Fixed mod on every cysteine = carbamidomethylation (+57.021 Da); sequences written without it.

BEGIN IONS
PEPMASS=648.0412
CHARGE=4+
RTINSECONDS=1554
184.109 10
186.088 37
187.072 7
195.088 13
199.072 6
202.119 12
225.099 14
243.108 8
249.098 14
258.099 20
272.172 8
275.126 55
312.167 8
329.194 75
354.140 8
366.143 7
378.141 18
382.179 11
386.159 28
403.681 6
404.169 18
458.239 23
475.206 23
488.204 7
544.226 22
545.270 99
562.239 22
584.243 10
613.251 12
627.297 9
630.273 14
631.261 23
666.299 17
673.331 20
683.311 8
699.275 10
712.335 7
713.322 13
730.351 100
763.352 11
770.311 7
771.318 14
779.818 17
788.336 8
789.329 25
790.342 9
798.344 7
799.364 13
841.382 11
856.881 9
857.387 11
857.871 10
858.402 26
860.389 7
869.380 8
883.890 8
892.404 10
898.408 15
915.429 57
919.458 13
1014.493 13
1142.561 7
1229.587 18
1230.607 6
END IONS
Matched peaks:
- 272.172: y2
- 329.194: y3
- 458.239: y4
- 545.270: y5
- 673.331: y6
- 730.351: y7
- 858.402: y8
- 915.429: y9
- 1014.493: y10
- 1142.561: y11
- 1229.587: y12
- 712.335: y14++
- 799.364: y16++
- 856.881: y17++
- 892.404: y18++
- 275.126: b2
- 404.169: b3
- 475.206: b4
- 562.239: b5
- 403.681: b7++
- 788.336: b15++
- 312.167: y3-NH3
- 713.322: y7-NH3
- 841.382: y8-NH3
- 898.408: y9-NH3
- 883.890: y18-NH3++
- 386.159: b3-H2O
- 544.226: b5-H2O
- 631.261: b6-H2O
- 789.329: b7-NH3
- 488.204: b9-NH3++
- 779.818: b15-NH3++
- 857.871: b17-NH3++
- 186.088: internal GQ
- 187.072: internal AD
- 195.088: internal GH
- 225.099: internal HS
- 243.108: internal GQG
- 857.387: y17++ isotope
Rank 1: HHEASSR[+0.9840]ADSSGHSQVGQGQSEGPR
Estimated confidence: almost certain, 99%
PTMs: citrullination on R7; Molecular formula: C101H157N39O42; Theoretical neutral mass: 2588.1348 Da; Mass error: +0.3 ppm; Matched intensity: 77%; Backbone bonds with an ion: 19 of 24; Neutral mass: 2588.136 Da; Order taken from the database: S6-R7, G12-H13, P24-R25

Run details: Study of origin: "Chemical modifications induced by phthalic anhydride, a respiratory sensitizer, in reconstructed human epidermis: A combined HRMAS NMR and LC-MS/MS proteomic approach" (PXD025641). Organism: Homo sapiens. The sample: material: reconstructed human epidermis; treatment: phthalic anhydride (13C). The sample was digested using trypsin. MS/MS acquired on Q Exactive HF.